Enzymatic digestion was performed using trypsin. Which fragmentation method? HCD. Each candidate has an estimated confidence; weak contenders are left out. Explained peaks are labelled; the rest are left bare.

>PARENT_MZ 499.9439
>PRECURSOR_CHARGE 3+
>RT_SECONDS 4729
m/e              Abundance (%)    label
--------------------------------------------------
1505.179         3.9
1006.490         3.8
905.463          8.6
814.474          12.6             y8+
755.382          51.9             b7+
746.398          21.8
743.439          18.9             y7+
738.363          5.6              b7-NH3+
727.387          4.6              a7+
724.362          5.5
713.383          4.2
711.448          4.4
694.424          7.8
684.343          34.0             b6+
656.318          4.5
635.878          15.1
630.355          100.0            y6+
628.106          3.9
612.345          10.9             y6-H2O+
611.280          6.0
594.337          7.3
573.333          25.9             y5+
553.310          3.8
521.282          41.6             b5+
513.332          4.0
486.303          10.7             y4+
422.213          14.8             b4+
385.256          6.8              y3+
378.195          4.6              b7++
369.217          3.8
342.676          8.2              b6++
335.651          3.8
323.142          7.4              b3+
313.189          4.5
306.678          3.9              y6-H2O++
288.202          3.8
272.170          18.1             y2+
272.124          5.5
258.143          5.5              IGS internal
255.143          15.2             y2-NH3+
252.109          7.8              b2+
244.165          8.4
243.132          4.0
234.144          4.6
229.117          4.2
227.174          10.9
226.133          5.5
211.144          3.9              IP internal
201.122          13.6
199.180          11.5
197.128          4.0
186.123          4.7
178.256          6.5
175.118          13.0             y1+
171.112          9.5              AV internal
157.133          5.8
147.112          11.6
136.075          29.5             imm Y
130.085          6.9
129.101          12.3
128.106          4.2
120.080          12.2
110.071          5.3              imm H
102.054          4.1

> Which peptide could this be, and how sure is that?
* HNAVVYAIGSTIPR | 99%